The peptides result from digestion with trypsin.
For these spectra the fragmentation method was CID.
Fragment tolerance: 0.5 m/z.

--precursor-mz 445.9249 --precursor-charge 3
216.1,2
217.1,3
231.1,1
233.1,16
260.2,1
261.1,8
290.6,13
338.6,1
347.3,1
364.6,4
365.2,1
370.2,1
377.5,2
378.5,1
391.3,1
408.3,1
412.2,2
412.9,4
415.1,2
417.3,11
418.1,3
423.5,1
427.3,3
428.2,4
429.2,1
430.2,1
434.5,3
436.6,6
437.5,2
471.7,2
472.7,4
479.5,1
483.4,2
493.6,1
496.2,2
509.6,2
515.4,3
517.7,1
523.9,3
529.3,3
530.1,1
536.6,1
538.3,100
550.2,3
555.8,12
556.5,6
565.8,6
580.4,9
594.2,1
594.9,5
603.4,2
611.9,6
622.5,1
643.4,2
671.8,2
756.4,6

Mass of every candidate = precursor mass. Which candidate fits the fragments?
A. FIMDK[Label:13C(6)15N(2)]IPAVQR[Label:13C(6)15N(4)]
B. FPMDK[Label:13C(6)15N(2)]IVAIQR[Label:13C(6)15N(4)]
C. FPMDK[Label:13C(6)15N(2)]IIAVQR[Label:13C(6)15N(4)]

It's A: FIMDK[Label:13C(6)15N(2)]IPAVQR[Label:13C(6)15N(4)]. Matched fragment ions of the b and y series: 14 for A, 2 for B and 5 for C.

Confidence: 0.99
Peak assignments: 538.3 [y_9^2+], 233.1 [a_2], 290.6 [y_5^2+], 580.4 [y_5], 261.1 [b_2], 756.4 [b_6], 594.9 [y_10^2+], 472.7 [y_8^2+], 427.3 [b_7^2+], 643.4 [b_5], 412.2 [y_3], 483.4 [y_4]